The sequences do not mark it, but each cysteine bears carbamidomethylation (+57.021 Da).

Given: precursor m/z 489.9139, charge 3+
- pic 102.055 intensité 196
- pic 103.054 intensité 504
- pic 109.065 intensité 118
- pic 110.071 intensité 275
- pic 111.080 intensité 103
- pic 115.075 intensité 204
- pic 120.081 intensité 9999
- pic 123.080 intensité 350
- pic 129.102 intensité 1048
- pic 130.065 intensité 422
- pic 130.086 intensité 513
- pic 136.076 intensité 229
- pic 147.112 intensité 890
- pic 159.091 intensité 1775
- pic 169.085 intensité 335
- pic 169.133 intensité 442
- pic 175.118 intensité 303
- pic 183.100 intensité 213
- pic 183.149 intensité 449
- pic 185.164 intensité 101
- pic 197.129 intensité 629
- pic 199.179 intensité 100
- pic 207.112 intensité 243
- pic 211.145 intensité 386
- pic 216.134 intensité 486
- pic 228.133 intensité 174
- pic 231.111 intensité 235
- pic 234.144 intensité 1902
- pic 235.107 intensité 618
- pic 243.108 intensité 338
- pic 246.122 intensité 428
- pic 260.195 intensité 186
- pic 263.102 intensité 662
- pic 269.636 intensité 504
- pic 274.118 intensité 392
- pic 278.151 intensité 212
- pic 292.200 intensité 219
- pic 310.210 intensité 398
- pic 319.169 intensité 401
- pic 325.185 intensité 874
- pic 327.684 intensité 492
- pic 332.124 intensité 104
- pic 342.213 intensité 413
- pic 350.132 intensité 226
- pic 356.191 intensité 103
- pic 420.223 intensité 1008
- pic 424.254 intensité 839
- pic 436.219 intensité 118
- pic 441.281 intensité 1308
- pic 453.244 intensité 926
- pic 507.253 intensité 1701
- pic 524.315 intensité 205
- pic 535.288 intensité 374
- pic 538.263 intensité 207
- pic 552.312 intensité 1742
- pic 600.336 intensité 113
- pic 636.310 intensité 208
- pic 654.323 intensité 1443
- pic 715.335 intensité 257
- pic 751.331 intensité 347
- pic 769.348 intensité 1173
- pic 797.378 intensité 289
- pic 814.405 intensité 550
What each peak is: 147.112 is y1 +K, 234.144 is y2 +S, 420.223 is y3 +W, 507.253 is y4 +S, 654.323 is y5 +F, 769.348 is y6 +D, 636.310 is y10 2+, 197.129 is b2 +VP, 310.210 is b3 +L, 424.254 is b4 +N, 552.312 is b5 +Q, 814.405 is b7 +FD, 129.102 is y1-H2O, 130.086 is y1-NH3, 216.134 is y2-H2O, 751.331 is y6-H2O, 292.200 is b3-H2O, 535.288 is b5-NH3, 797.378 is b7-NH3, 169.133 is a2, 524.315 is a5, 183.149 is PL-CO internal, 207.112 is FS-CO internal, 211.145 is PL internal, 228.133 is LN internal, 235.107 is FS internal, 243.108 is NQ internal, 246.122 is SW-CO internal, 263.102 is FD internal, 274.118 is SW internal, 325.185 is PLN internal, 332.124 is DFS-H2O internal, 350.132 is DFS internal, 356.191 is LNQ internal, 453.244 is PLNQ internal, 715.335 is PLNQFD internal, 120.081 is Imm-F, 159.091 is Imm-W
Top hit: VPLNQFDFSWSK, secure, 99%
Modified residues: none
Error: +0.3 ppm
Bond coverage: 10 of 11
Residues the ladder does not order: V1-P2

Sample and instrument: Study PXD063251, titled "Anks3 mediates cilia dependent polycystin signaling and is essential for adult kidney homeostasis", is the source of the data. Sample from Mus musculus. Recorded for this sample: strain: Pkd1 flox/flox; Pax8rtTA; TetOCre; material: primary kidney cell culture; extract: anti-Anks3 immunoprecipitate, 75 kDa gel band. enzyme=trypsin. The mass spectrometer was Q Exactive Plus.